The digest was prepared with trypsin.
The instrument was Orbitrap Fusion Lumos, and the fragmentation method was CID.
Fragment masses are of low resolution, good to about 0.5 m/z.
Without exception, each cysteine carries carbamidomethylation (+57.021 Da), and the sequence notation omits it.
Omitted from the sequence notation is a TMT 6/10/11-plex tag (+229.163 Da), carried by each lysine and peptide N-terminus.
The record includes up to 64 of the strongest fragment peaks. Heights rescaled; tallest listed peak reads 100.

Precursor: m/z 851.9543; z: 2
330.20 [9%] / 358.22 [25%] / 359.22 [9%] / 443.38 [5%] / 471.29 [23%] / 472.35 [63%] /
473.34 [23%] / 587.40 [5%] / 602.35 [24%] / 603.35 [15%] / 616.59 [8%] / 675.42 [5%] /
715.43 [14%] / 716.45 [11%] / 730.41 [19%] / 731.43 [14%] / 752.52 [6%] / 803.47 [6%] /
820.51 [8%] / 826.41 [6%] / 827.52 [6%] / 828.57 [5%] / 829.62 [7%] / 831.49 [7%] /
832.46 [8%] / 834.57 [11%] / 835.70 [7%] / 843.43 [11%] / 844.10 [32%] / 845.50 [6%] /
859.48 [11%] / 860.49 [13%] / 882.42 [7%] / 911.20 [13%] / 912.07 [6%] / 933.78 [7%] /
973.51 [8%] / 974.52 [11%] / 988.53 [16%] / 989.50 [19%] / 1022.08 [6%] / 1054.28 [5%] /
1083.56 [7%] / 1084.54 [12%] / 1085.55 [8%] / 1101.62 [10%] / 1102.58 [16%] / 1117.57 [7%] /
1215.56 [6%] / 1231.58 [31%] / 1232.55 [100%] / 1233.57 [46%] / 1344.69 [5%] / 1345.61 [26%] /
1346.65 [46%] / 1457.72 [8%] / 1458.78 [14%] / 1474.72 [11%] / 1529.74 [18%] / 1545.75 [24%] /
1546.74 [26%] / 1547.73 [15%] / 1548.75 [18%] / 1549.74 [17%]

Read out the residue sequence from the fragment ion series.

The precursor at m/z 851.9543, charge 2+, has a neutral mass of 1701.894 Da.

y ladder from the C-terminus, baseline water + proton = 19.018:
y(n) 359.22: +340.20 = a gap, not read here
y(n) 472.35: +113.13 = L/I
y(n) 587.40: +115.05 = D
y(n) 715.43: +128.03 = Q
y(n) 973.51: +258.08 = maybe E + E
y(n) 1101.62: +128.11 = Q
y(n) 1232.55: +130.93 = M
y(n) 1345.61: +113.06 = L/I
Final y -> MH+: 357.29 = Q with the terminal +229.16

b-ion series, N-terminus onward, starting at 1.007 (a proton):
b1 358.22: +357.21 = Q with the terminal +229.16
b2 471.29: +113.07 = L/I
b3 602.35: +131.06 = M
b4 730.41: +128.06 = Q
b5 859.48: +129.07 = E
b6 988.53: +129.05 = E
b8 1231.58: +243.05 = a gap (could be D + Q, or E + N, or G + W, or R + S, in either order)
b9 1344.69: +113.11 = L/I
b10 1457.72: +113.03 = L/I
Subtracting water and the last b ion from MH+: 227.17 = a gap (could be A + R, or L/I + N, or Q + V, in either order)

Partial sequence: QLMQEEQDLL<227.17>. Read L as L or I.

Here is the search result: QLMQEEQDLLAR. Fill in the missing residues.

- AR: calculated 227.138, observed 227.17
Whole peptide: calculated 1701.892 Da, measured 1701.894.

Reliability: very high
Annotation:
- 1232.55: y10
- 472.35: y4
- 1233.57: y10 13C
- 1231.58: b8
- 1345.61: y11
- 358.22: b1
- 602.35: b3
- 473.34: y4 13C
- 471.29: b2
- 730.41: b4
- 988.53: b6
- 715.43: y6
- 1084.54: y9-17
- 859.48: b5
- 1101.62: y9
- 359.22: y3
- 330.20: a1
- 973.51: y8
- 1085.55: y9-17 13C
- 1457.72: b10
- 1083.56: y9-18
- 831.49: a5
- 826.41: y7-18
- 1215.56: y10-17
- 443.38: a2
- 1344.69: b9
- 587.40: y5